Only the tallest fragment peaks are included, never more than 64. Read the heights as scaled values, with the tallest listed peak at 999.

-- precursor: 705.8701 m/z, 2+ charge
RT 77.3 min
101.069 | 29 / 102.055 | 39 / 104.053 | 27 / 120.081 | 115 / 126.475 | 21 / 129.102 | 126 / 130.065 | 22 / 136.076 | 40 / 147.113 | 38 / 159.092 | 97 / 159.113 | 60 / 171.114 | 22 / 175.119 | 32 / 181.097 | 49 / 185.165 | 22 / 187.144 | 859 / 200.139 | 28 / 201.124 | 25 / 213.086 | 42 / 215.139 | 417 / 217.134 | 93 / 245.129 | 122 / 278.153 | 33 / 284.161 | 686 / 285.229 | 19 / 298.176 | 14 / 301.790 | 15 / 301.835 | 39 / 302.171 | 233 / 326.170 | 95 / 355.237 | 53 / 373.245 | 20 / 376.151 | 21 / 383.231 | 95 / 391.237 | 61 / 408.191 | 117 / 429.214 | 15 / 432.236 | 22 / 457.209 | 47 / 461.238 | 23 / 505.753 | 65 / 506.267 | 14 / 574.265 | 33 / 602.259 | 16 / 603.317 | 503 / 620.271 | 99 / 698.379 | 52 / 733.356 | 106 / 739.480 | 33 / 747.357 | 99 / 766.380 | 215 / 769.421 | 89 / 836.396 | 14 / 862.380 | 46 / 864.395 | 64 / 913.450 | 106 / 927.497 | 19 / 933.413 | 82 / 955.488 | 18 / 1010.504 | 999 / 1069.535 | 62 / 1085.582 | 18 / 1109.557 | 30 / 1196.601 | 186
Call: TISVPFYPDIMK (prob. 0.99)
Mass error: -0.6 ppm | Matched intensity: 81% | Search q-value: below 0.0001 | Protein match: PRO45 (pro45, A0A8S8ZNA2) | Species: Sordaria macrospora | Precursor neutral mass: 1409.726 Da | Order taken from the database: T1-I2
Assigned peaks: y8+ 1010.504; a2+ 187.144; b3-H2O+ 284.161; y5+ 603.317; b2+ 215.139; b3+ 302.171; y6+ 766.380; y10+ 1196.601; y1-H2O+ 129.102; internal PF 245.129; internal PFY 408.191; imm F 120.081; internal PFYPDI 733.356; y7+ 913.450; internal PFYPD 620.271; internal PDI 326.170; b4-H2O+ 383.231; internal PF-CO 217.134; y8++ 505.753; y3+ 391.237; internal PDIM 457.209; internal PD 213.086; imm Y 136.076; y1+ 147.113; y2+ 278.153; imm M 104.053; internal IS 201.124; internal YPD 376.151; y4+ 506.267

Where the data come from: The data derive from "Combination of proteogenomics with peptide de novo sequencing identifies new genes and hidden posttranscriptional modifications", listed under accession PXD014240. This sample is of Sordaria macrospora origin. Conditions of this sample: strain: R19027 (wild type); genotype: wild type; genome: PRJNA391581; material: mycelium; time: 7 days; medium: BMM liquid medium; method: trypsin digestion, pH 8. The proteins underwent trypsin digestion.